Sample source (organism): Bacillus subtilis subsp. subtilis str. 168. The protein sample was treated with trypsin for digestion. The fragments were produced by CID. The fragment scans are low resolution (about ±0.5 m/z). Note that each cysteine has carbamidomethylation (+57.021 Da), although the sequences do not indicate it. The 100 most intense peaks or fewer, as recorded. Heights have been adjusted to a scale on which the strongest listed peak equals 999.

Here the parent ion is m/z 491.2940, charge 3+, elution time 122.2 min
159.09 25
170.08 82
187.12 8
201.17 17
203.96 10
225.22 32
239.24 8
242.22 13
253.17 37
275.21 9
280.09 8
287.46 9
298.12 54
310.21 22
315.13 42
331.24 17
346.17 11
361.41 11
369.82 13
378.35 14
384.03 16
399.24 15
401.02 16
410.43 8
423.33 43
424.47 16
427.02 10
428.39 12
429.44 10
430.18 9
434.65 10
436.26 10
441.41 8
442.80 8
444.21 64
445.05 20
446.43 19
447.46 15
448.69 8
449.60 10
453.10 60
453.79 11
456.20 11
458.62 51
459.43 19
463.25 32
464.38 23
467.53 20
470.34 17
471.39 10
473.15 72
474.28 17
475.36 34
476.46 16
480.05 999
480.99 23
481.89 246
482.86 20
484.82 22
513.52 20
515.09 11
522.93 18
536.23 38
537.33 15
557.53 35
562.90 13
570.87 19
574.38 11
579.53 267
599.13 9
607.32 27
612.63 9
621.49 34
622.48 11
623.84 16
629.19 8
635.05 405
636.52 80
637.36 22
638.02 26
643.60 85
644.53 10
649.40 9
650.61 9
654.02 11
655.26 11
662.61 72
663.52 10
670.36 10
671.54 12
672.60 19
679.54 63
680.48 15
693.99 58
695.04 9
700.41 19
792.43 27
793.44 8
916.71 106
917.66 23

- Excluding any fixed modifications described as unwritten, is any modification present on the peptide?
  No, none to report.

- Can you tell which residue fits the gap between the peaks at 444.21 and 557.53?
  A residue mass of 113.08, that of leucine or isoleucine (L/I), matches the observed gap of 113.32.

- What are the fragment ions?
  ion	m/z
y4	444.21
y5 +L	557.53
y8 +PFD	916.71
y10^2 +IK	579.53
y11^2 +Q	643.60
b2 +WQ	315.13
b2-17	298.12
b5-17	636.52
y4 isotope	445.05
b5-17 isotope	637.36
y8 isotope	917.66

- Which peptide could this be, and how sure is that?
  WQIKPFDLIALK
Probability correct: 99%

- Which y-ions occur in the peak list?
  y4, y5, y8, y10 and y11.

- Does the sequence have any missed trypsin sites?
  No.

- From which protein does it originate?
  Oligo-1,6-glucosidase 1 (malL, O06994), residues 297 to 308.

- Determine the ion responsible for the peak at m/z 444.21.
  mz=444.21; ion=y4; description=the last 4 residues (IALK), charge 1+